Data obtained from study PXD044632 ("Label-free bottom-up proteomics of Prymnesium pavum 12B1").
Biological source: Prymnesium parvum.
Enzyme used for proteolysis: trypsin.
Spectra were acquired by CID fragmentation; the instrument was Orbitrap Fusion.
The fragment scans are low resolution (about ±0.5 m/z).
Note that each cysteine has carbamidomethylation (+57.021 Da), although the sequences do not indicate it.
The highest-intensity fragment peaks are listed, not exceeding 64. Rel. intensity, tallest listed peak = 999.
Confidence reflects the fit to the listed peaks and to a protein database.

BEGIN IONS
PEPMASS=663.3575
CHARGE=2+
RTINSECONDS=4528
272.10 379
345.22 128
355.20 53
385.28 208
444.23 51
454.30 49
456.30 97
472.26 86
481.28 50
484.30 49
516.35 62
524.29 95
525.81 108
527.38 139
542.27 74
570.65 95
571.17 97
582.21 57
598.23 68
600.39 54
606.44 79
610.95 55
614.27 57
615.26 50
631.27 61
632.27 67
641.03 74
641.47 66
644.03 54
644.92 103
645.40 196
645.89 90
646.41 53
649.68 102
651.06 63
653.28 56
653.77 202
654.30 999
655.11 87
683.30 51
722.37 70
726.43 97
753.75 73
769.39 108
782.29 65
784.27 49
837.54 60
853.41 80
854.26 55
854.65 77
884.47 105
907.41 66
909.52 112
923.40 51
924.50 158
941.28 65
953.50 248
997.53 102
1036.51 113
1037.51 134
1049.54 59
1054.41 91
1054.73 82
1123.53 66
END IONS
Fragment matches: 272.10 y2+ +PR, 385.28 y3+ +I, 456.30 y4+ +A, 527.38 y5+ +A, 769.39 y8+ +NGA, 884.47 y9+ +D, 997.53 y10+ +L, 1054.41 b11+, 653.28 b6-H2O+, 782.29 b8-NH3+, 853.41 b9-NH3+, 923.40 b10-H2O+, 924.50 b10-NH3+, 1036.51 b11-H2O+, 1037.51 b11-NH3+, 654.30 p-H2O++, 854.26 b9-NH3+ 13C
Plausible peptides:
- QSILDNGAAAIPR - 99%
Monoisotopic mass: 1324.7099 Da
Residues the ladder does not order: Q1-I3, N6-A8, P12-R13